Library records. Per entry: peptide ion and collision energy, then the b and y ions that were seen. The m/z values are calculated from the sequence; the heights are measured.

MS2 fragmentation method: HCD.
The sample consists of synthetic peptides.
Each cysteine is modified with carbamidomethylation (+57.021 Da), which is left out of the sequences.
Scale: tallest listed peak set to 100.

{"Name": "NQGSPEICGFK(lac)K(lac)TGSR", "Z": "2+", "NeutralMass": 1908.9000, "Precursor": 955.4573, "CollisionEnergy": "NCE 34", "moz": [175.119, 243.109, 300.130, 319.172, 387.162, 420.220, 620.336, 820.452, 1024.542], "intensity": [34, 100, 34, 27, 32, 37, 21, 36, 49], "ion": ["y1", "b2", "b3", "y3", "b4", "y4", "y5", "y6", "y8"]}

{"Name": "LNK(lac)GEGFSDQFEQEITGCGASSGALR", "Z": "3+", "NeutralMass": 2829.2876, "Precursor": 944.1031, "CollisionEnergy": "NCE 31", "moz": [175.119, 228.134, 243.140, 288.203, 359.240, 416.262, 428.250, 439.711, 468.222, 485.272, 503.294, 590.326, 614.314, 639.809, 661.363, 712.820, 718.384, 768.360, 818.404, 878.415, 905.436, 905.923, 935.436, 948.437, 1006.953, 1020.463, 1036.484, 1080.487, 1148.522, 1295.590, 1406.669], "intensity": [100, 60, 27, 33, 3, 56, 68, 42, 5, 12, 71, 57, 48, 22, 33, 12, 66, 3, 26, 7, 21, 14, 78, 2, 8, 1, 37, 11, 11, 8, 11], "ion": ["y1", "b2", "b4^2", "y2", "y3", "y4", "b3", "y9^2", "y10^2", "b4", "y5", "y6", "b5", "y13^2", "y7", "b12^2", "y8", "y15^2", "b7", "y9", "b8", "y17^2", "y10", "b16^2", "y19^2", "b9", "y11", "y20^2", "b10", "b11", "y14"]}

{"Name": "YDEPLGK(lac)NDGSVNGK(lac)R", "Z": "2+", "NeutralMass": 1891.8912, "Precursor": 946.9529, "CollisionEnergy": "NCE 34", "moz": [175.119, 279.098, 408.140, 432.257, 505.193, 546.299, 645.368, 732.400, 743.386, 789.421, 1018.491, 1218.607, 1275.629, 1388.713, 1485.766], "intensity": [54, 24, 9, 22, 7, 27, 9, 13, 56, 66, 94, 25, 100, 22, 29], "ion": ["y1", "b2", "b3", "y3", "b4", "y4", "y5", "y6", "y13^2", "y7", "y9", "y10", "y11", "y12", "y13"]}